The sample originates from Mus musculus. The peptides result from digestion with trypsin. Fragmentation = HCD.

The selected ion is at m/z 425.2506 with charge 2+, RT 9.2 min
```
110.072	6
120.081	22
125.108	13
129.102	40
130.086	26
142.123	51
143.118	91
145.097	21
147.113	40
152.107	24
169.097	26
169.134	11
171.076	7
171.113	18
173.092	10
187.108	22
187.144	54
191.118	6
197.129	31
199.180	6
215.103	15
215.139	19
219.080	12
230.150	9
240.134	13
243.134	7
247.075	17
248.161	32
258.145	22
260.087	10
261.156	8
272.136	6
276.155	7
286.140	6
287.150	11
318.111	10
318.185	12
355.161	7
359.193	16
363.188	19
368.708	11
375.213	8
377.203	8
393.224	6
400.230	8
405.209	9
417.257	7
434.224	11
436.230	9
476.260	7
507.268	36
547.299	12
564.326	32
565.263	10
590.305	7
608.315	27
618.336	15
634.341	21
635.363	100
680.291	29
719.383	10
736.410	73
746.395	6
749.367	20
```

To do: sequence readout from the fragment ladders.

The precursor m/z of 425.2506 at charge 2+ translates to a neutral mass of 848.487 Da.

y ladder as read from the C-terminus, with water plus a proton (19.018) as the base:
y1 147.113: +128.095 = K
y2 261.156: +114.043 = N
y3 417.257: +156.101 = R
y4 564.326: +147.069 = F
y5 635.363: +71.037 = A
y6 736.410: +101.047 = T
MH+ - last y ion: 113.08 = L/I

Match = LTAFRNK, mass (calc.) = 848.487 Da. The ladders do not distinguish L from I.

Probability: 0.99
Ion assignments: 120.081 (immonium F), 129.102 (y(1)-H2O), 130.086 (y(1)-NH3), 147.113 (y(1)), 187.144 (a(2)), 197.129 (b(2)-H2O), 215.139 (b(2)), 261.156 (y(2)), 318.185 (y(5)++), 368.708 (y(6)++), 375.213 (int AFR), 400.230 (y(3)-NH3), 417.257 (y(3)), 476.260 (int TAFR), 547.299 (y(4)-NH3), 564.326 (y(4)), 618.336 (y(5)-NH3), 635.363 (y(5)), 719.383 (y(6)-NH3), 736.410 (y(6))